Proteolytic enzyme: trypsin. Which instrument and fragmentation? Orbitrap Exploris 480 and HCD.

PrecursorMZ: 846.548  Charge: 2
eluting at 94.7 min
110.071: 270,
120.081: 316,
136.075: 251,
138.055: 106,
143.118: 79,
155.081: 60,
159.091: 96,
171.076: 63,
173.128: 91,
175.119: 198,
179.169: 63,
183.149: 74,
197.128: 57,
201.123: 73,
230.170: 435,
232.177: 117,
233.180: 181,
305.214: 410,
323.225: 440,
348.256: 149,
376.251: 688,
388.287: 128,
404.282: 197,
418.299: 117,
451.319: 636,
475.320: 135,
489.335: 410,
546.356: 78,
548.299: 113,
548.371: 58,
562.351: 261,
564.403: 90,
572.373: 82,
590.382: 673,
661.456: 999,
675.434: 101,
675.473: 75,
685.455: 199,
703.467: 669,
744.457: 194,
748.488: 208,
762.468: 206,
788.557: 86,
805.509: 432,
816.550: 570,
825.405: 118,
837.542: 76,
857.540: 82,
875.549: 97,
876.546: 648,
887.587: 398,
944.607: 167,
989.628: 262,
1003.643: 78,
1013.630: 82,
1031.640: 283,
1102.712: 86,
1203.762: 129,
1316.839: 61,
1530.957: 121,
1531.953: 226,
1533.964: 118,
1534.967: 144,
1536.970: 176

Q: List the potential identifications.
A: {"[+304.2071]-ALTLIAGSPLK[+304.2071]": "99%"}

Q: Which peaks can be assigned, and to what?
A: [(305.21, "intact tag"), (348.26, "a(1)"), (376.25, "b(1)"), (451.32, "y(1)"), (489.34, "b(2)"), (564.40, "y(2)"), (572.37, "b(3)-H2O"), (590.38, "b(3)"), (661.46, "y(3)"), (675.47, "a(4)"), (685.46, "b(4)-H2O"), (703.47, "b(4)"), (748.49, "y(4)"), (788.56, "a(5)"), (805.51, "y(5)"), (816.55, "b(5)"), (837.54, "parent-H2O++"), (876.55, "y(6)"), (887.59, "b(6)"), (944.61, "b(7)"), (989.63, "y(7)"), (1003.64, "a(8)"), (1013.63, "b(8)-H2O"), (1031.64, "b(8)"), (1102.71, "y(8)"), (1203.76, "y(9)"), (1316.84, "y(10)")]

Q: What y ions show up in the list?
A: y1, y2, y3, y4, y5, y6, y7, y8, y9 and y10.